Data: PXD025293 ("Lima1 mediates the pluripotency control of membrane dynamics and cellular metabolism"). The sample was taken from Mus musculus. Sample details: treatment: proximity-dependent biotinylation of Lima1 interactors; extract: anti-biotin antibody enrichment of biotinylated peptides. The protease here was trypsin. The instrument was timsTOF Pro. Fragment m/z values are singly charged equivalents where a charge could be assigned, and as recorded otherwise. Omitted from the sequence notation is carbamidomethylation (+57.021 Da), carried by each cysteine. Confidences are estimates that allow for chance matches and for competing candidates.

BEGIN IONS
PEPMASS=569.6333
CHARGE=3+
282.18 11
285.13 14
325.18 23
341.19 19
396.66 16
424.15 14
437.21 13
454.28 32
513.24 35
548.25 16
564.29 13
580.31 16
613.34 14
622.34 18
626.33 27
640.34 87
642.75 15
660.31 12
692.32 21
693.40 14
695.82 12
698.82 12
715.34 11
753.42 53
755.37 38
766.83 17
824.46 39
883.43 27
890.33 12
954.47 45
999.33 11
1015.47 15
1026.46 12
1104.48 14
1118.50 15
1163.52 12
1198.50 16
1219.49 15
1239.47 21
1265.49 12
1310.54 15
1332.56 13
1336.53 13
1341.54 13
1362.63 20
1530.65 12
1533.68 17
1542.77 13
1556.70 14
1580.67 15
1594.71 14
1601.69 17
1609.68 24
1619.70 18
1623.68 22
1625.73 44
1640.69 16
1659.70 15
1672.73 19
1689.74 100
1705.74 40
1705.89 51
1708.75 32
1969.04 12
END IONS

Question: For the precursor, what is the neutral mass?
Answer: Subtract 1.00728 from the m/z and multiply the result by 3: 1705.878 Da.

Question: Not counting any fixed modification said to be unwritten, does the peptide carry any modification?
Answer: None to report.

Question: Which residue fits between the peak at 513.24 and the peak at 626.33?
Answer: The gap comes to 113.09. The residue that fits is leucine or isoleucine (L/I), residue mass 113.08.

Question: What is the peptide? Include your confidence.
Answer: FHVELEQALADLHGK, confident

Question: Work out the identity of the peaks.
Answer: {"y3": 341.19, "y4": 454.28, "y6": 640.34, "y7": 753.42, "y8": 824.46, "b2": 285.13, "b4": 513.24, "b5": 626.33, "b6": 755.37, "b7": 883.43, "b8": 954.47, "y6-H2O": 622.34, "b14-H2O": 1542.77, "int(ADLH)": 437.21}